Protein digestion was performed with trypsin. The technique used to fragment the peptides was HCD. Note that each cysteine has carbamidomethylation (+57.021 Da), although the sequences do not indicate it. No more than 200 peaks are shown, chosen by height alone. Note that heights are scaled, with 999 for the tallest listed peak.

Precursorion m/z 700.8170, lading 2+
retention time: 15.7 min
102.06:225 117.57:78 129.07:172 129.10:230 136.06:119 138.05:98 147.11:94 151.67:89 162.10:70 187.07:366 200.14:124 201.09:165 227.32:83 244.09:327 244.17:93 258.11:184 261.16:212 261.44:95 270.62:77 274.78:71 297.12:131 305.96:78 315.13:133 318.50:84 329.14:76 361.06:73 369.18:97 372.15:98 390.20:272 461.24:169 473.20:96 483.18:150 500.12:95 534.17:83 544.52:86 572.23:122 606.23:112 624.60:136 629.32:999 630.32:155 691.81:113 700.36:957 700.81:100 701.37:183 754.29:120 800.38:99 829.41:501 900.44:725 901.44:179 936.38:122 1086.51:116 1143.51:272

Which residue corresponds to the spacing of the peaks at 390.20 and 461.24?
Between the peaks lies a gap of 71.04, matching alanine (A), for which the residue mass is 71.04.

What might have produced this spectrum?
AGEGGEAEAPAAEGGK
P(correct): 0.99

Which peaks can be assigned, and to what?
147.11 -> y1; 261.16 -> y3; 390.20 -> y4; 461.24 -> y5; 629.32 -> y7; 829.41 -> y9; 900.44 -> y10; 1086.51 -> y12; 129.07 -> b2; 258.11 -> b3; 315.13 -> b4; 372.15 -> b5; 572.23 -> b7; 129.10 -> y1-H2O; 297.12 -> b4-H2O; 483.18 -> b6-H2O; 754.29 -> b9-H2O; 691.81 -> prec-H2O++; 187.07 -> internal GE; 201.09 -> internal EA; 244.09 -> internal GEG; 329.14 -> internal AAEG; 369.18 -> internal AEAP; 102.06 -> imm. E; 901.44 -> y10 M+1

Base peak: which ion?
That's y7 at m/z 629.32, in other words the last 7 residues (PAAEGGK), charge 1+.

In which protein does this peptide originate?
Myristoylated alanine-rich C-kinase substrate (MARCKS, P29966), residues 178 to 193.

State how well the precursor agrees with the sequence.
m/z calculated: 700.8181. Resulting error: -1.5 ppm.